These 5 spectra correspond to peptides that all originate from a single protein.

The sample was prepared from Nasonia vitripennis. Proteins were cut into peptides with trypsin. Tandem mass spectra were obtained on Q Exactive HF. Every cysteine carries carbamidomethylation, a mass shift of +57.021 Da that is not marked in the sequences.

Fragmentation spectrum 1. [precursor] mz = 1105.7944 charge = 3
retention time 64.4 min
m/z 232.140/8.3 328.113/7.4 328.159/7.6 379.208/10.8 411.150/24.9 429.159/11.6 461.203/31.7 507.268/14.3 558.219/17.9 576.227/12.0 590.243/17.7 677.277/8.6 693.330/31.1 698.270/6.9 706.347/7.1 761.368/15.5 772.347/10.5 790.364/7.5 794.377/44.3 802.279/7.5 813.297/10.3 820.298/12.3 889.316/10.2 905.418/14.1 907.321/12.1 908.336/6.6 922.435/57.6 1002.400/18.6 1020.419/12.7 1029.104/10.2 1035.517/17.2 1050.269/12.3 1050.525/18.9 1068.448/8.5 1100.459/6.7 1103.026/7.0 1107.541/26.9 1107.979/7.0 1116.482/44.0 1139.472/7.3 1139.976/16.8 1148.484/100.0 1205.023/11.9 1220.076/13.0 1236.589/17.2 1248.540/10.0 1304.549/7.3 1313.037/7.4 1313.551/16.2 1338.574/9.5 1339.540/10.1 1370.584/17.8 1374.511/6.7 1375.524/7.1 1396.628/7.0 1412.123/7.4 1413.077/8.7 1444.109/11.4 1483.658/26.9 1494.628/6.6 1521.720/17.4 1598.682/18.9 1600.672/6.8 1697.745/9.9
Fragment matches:
* 232.140 = y2
* 328.113 = b3
* 379.208 = y3
* 411.150 = b4-H2O
* 429.159 = b4
* 461.203 = DPTF internal
* 507.268 = y4
* 558.219 = b5-H2O
* 576.227 = b5
* 590.243 = PTFDE internal
* 677.277 = PTFDES internal
* 693.330 = y6
* 698.270 = PGCHM(ox)V internal
* 794.377 = y7
* 802.279 = b7-H2O
* 820.298 = b7
* 889.316 = b8-H2O
* 905.418 = y8-NH3
* 907.321 = b8
* 922.435 = y8
* 1002.400 = b9-H2O
* 1020.419 = b9
* 1029.104 = y27+++
* 1035.517 = y9
* 1116.482 = y20-CH4SO++
* 1139.472 = y20-H2O++
* 1139.976 = y20-NH3++
* 1148.484 = y20++
* 1205.023 = y21++
* 1236.589 = y11
* 1248.540 = y22++
* 1304.549 = y23-NH3++
* 1313.037 = y23++
* 1338.574 = y24-CH4SO++
* 1370.584 = y24++
* 1396.628 = y12
* 1444.109 = y25++
* 1483.658 = y13
* 1494.628 = y26++
* 1598.682 = y14
* 1600.672 = y28++
* 1697.745 = y15
Top hit: DDPTFDESLPGCHM(ox)VDSCSNIQTGEQFGR
Probability correct: 0.99

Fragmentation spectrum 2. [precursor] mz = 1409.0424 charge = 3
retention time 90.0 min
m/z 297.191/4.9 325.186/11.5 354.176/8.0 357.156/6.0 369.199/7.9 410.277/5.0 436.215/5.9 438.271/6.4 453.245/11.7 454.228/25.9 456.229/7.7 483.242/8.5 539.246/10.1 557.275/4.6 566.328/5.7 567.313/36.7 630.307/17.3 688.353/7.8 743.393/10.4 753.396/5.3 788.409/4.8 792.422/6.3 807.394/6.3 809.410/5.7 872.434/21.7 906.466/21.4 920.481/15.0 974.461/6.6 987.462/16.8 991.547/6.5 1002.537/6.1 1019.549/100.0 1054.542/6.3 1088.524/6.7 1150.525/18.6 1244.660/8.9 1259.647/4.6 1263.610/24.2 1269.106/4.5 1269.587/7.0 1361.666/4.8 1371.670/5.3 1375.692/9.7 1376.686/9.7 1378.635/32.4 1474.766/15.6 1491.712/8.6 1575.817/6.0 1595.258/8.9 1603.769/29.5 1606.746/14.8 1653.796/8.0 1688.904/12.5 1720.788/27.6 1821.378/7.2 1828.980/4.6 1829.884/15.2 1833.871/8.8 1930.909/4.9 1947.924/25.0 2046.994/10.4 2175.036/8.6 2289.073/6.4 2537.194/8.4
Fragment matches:
* 297.191 = a4
* 325.186 = b4
* 354.176 = PQQ internal
* 357.156 = PQM internal
* 369.199 = y3
* 410.277 = a5
* 438.271 = b5
* 453.245 = PQQV internal
* 454.228 = PGGLE internal
* 456.229 = VPQM internal
* 483.242 = y4
* 557.275 = PQMVT internal
* 567.313 = b6
* 630.307 = y5
* 743.393 = y6
* 792.422 = b8
* 872.434 = y7
* 920.481 = b9
* 974.461 = y16++
* 987.462 = y8
* 1019.549 = b10
* 1150.525 = y9
* 1244.660 = b12
* 1263.610 = y10
* 1269.106 = y22++
* 1375.692 = b13
* 1376.686 = b13 M+1
* 1378.635 = y11
* 1474.766 = b14
* 1491.712 = y12
* 1575.817 = b15
* 1595.258 = y28-NH3++
* 1603.769 = y28++
* 1688.904 = b16
* 1720.788 = y14
* 1821.378 = y32-NH3++
* 1829.884 = y32++
* 1833.871 = y15
* 1930.909 = y16-NH3
* 1947.924 = y16
* 2046.994 = y17
* 2175.036 = y19
* 2289.073 = y20
* 2537.194 = y22
Top hit: IPGGLEPQQVPQMVTITFNGAVNIDNIDLYDEIFNGHR
Probability correct: 0.90
Other possibilities: PIGGLEPQQVPQMVTITFNGAVNIDNIDLYDEIFNGHR [0.05]

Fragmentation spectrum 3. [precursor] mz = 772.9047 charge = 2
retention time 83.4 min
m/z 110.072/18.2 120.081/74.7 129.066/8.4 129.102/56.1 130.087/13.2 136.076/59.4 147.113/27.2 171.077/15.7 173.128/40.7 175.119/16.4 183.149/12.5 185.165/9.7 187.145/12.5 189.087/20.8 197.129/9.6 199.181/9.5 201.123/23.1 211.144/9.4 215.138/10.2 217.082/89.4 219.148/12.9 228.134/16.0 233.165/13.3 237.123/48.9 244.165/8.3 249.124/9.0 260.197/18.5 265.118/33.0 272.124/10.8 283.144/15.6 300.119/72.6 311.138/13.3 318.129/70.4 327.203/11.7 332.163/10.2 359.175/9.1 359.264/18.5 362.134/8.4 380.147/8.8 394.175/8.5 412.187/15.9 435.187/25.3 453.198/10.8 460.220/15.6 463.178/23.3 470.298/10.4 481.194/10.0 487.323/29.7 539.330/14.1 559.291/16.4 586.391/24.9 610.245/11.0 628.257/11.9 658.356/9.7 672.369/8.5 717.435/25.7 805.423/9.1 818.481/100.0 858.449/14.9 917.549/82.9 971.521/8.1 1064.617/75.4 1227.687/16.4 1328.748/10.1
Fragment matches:
* 120.081 = immonium F
* 129.102 = y1-H2O
* 130.087 = y1-NH3
* 136.076 = immonium Y
* 147.113 = y1
* 173.128 = VT-CO internal
* 189.087 = a2
* 201.123 = VT internal
* 217.082 = b2
* 228.134 = VQ internal
* 237.123 = TY-CO internal
* 260.197 = y2
* 265.118 = TY internal
* 283.144 = YF-CO internal
* 300.119 = b3-H2O
* 311.138 = YF internal
* 318.129 = b3
* 327.203 = VQV internal
* 332.163 = VTM internal
* 359.175 = MVQ internal
* 359.264 = y3
* 362.134 = DTY-H2O internal
* 380.147 = DTY internal
* 394.175 = TYF-H2O internal
* 412.187 = TYF internal
* 453.198 = a4
* 460.220 = TMVQ internal
* 463.178 = b4-H2O
* 470.298 = y4-NH3
* 481.194 = b4
* 487.323 = y4
* 586.391 = y5
* 610.245 = b5-H2O
* 628.257 = b5
* 717.435 = y6
* 818.481 = y7
* 917.549 = y8
* 1064.617 = y9
* 1227.687 = y10
Top hit: TDTYFVTMVQVLK
Probability correct: 0.99

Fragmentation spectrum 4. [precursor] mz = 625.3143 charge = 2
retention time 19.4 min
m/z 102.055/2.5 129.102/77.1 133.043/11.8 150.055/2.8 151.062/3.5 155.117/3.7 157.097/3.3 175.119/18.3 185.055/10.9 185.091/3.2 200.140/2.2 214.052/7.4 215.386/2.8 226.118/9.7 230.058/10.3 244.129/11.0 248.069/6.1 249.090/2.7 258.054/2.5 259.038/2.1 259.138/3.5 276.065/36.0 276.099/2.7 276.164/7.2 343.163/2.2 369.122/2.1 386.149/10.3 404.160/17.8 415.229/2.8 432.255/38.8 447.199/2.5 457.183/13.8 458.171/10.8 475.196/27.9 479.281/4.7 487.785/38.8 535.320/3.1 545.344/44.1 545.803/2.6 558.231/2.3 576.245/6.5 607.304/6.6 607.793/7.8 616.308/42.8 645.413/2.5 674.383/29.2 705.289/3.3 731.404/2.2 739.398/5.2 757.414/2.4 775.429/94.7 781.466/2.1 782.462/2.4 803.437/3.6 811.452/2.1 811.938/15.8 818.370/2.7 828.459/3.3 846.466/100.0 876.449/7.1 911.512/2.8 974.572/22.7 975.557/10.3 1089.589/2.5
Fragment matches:
* 102.055 = immonium E
* 129.102 = GV-CO internal
* 133.043 = a1
* 157.097 = GV internal
* 175.119 = y1
* 200.140 = KA internal
* 244.129 = DK internal
* 248.069 = a2
* 258.054 = b2-H2O
* 259.138 = y2-NH3
* 276.065 = b2
* 276.164 = y2
* 386.149 = b3-H2O
* 404.160 = b3
* 415.229 = y4-NH3
* 432.255 = y4
* 447.199 = a4
* 457.183 = b4-H2O
* 458.171 = b4-NH3
* 475.196 = b4
* 487.785 = y9++
* 545.344 = y5
* 558.231 = b5-H2O
* 576.245 = b5
* 616.308 = precursor-H2O++
* 674.383 = y6
* 705.289 = b6
* 757.414 = y7-H2O
* 775.429 = y7
* 818.370 = b7
* 828.459 = y8-H2O
* 846.466 = y8
* 1089.589 = y10
Top hit: CDKATEIGVTR
Probability correct: 0.99

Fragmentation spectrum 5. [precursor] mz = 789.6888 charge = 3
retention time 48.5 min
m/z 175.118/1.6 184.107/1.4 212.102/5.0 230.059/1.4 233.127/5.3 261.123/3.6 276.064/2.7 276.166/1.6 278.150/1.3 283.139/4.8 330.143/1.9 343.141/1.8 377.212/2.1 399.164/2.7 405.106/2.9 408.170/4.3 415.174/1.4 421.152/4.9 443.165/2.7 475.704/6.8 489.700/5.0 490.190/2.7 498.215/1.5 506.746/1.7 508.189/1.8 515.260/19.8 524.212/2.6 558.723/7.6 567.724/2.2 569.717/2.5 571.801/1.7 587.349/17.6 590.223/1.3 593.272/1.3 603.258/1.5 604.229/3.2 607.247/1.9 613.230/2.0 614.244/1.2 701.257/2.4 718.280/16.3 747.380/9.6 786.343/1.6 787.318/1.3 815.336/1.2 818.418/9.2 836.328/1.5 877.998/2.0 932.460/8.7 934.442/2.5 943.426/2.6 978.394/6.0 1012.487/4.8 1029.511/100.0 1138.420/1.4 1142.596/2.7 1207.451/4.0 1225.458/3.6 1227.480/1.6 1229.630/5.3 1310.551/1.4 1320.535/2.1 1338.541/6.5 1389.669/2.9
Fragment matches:
* 175.118 = y1
* 184.107 = PN-CO internal
* 212.102 = PN internal
* 233.127 = PY-CO internal
* 261.123 = PY internal
* 276.064 = b2
* 276.166 = y2
* 283.139 = GQP internal
* 377.212 = y3
* 399.164 = b7-H2O++
* 405.106 = b3
* 408.170 = b7++
* 421.152 = PYC internal
* 489.700 = b8++
* 506.746 = y9-NH3++
* 515.260 = y9++
* 524.212 = YCSL internal
* 569.717 = b9++
* 571.801 = y10++
* 587.349 = y5
* 590.223 = b5
* 604.229 = b10-H2O++
* 613.230 = b10++
* 701.257 = b6-NH3
* 718.280 = b6
* 747.380 = y6
* 815.336 = b7
* 818.418 = y7
* 932.460 = y8
* 978.394 = b8
* 1012.487 = y9-NH3
* 1029.511 = y9
* 1138.420 = b9
* 1142.596 = y10
* 1207.451 = b10-H2O
* 1225.458 = b10
* 1229.630 = y11
* 1310.551 = a11
* 1320.535 = b11-H2O
* 1338.541 = b11
* 1389.669 = y12
Top hit: CDEKGQPYCSLPNACPLTTR
Probability correct: 0.99

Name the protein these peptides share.
Chitin-binding type-2 domain-containing protein (100122740, A0A7M7HDI1).

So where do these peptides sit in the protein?
CDKATEIGVTR (62-72), IPGGLEPQQVPQMVTITFNGAVNIDNIDLYDEIFNGHR (185-222), DDPTFDESLPGCHMVDSCSNIQTGEQFGR (378-406), TDTYFVTMVQVLK (453-465), CDEKGQPYCSLPNACPLTTR (486-505).

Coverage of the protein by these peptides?
Residues covered: 111; residues in the protein: 539; coverage: 21%.